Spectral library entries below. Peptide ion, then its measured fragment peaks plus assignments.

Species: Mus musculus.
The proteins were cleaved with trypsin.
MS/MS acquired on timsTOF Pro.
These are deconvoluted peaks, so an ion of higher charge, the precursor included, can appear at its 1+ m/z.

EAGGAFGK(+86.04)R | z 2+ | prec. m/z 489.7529
  258.109, 1 (b3)
  269.124, 3
  297.118, 13 (b4-H2O)
  340.159, 7
  358.174, 1 (a5)
  368.155, 23 (b5-H2O)
  386.166, 5 (b5)
  389.251, 3 (y2)
  404.191, 1
  428.262, 3 (y3-H2O)
  446.271, 62 (y3)
  480.239, 1
  487.229, 6
  505.240, 2 (a6)
  515.224, 13 (b6-H2O)
  533.233, 3 (b6)
  572.240, 3 (b7-H2O)
  575.329, 5 (y4-H2O)
  589.274, 2
  593.339, 100 (y4)
  664.377, 32 (y5)
  721.396, 24 (y6)
  760.413, 2
  761.398, 1 (y7-NH3)
  778.420, 89 (y7)
  786.380, 2 (b8-H2O)
  804.386, 2 (b8)
  849.458, 9 (y8)
  859.441, 2
  874.442, 1
  942.479, 10
  960.486, 20
  978.498, 56 (p)
Estimated confidence: probable

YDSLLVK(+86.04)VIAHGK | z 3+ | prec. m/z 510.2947
  251.102, 8 (a2)
  278.149, 13
  312.698, 10 (y6(2+))
  314.206, 9 (int VK(+86.04))
  342.208, 13
  412.228, 13 (y4)
  424.240, 10
  427.291, 8 (int LVK(+86.04))
  454.261, 10
  494.289, 10
  494.989, 11
  525.321, 16 (y5)
  525.837, 30 (y9(2+))
  566.299, 18
  582.877, 12
  592.276, 9
  592.301, 13 (b5)
  607.388, 15
  624.381, 11 (y6)
  625.378, 25
  627.415, 8
  666.831, 11
  691.361, 8 (b6)
  735.453, 10
  746.424, 12
  767.914, 11
  781.425, 38
  803.413, 8
  821.550, 11
  838.515, 58 (y7)
  880.500, 12
  888.492, 22
  905.509, 14 (b7)
  937.575, 39 (y8)
  987.554, 10 (b8-NH3)
  1050.673, 10 (y9)
  1250.781, 96 (y11)
  1365.815, 100 (y12)
  1510.839, 31
  1528.877, 47 (p)
Estimated confidence: probable